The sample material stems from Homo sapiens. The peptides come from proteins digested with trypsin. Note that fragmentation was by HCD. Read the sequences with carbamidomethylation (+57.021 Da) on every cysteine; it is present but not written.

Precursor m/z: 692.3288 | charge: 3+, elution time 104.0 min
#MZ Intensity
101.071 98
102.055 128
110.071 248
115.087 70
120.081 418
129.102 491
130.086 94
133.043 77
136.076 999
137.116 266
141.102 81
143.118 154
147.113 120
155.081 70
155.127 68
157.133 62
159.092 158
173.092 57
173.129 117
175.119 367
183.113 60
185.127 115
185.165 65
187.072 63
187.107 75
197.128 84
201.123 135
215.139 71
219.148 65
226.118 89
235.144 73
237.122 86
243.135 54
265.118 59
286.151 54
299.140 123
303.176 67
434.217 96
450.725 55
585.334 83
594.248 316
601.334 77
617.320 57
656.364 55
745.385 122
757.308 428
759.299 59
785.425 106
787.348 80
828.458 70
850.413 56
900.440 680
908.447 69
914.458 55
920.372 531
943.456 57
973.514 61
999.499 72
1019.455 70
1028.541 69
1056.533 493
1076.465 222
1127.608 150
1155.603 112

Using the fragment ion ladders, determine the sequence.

A neutral mass of 2073.965 Da follows from the precursor at m/z 692.3288 with charge 3+.

The y series is read from the C-terminus and starts from water plus a proton (19.018):
y1 175.119: +156.101 = R
y2 303.176: +128.057 = Q
y3 434.217: +131.041 = M
y4 594.248: +160.031 = C(+57.02)
y5 757.308: +163.060 = Y
y6 920.372: +163.064 = Y
y7 1019.455: +99.083 = V
y8 1076.465: +57.010 = G
Mass difference, last y ion to MH+: 998.51 = a gap that this step does not resolve

b series (read from the N-terminus; start 1.007, a proton):
b2 201.123: +200.116 = a gap, perhaps L/I + S, or T + V
b(n) 585.334: +384.211 = a gap that this step does not resolve
b(n) 656.364: +71.030 = A
b(n) 785.425: +129.061 = E
b(n) 900.440: +115.015 = D
b(n) 999.499: +99.059 = V
b(n) 1056.533: +57.034 = G
b(n) 1155.603: +99.070 = V

Reading, N- to C-terminus: [200.116 Da][384.211 Da]AEDVGVYYCMQR (unresolved stretches are given as masses).

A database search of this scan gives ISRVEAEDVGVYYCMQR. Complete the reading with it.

200.116 Da is IS, whose residues add up to 200.116.
384.211 Da is RVE, whose residues add up to 384.212.
The peptide's calculated mass is 2073.961 Da.

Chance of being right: 99%
Interpreted peaks:
101.071 imm. Q
102.055 imm. E
133.043 imm. C(cam)
136.076 imm. Y
173.129 a_2
175.119 y_1
183.113 b_2-H2O
201.123 b_2
286.151 y_2-NH3
303.176 y_2
434.217 y_3
450.725 b_8 2+
585.334 b_5
594.248 y_4
656.364 b_6
757.308 y_5
785.425 b_7
900.440 b_8
920.372 y_6
999.499 b_9
1019.455 y_7
1028.541 a_10
1056.533 b_10
1076.465 y_8
1127.608 a_11
1155.603 b_11